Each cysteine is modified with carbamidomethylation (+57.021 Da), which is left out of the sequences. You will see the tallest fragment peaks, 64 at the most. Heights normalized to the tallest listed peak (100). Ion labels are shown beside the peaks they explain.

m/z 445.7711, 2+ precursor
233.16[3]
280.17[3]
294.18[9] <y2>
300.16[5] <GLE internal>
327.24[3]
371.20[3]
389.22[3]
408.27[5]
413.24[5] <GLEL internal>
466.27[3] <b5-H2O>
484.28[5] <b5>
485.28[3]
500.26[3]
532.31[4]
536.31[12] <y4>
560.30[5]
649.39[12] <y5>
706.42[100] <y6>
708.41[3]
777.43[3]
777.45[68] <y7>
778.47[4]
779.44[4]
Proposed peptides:
#1 LAGLELFK (99%)
Modifications: none
Molecular formula: C43H71N9O11
Calculated monoisotopic mass: 889.5273 Da
Error: +0.4 ppm
Explained intensity: 81%
Bonds covered: 6 of 7
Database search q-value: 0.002
Order taken from the database: F7-K8

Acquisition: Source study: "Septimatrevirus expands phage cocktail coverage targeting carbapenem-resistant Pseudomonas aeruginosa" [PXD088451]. The digestion used trypsin. The peptides were measured on timsTOF HT.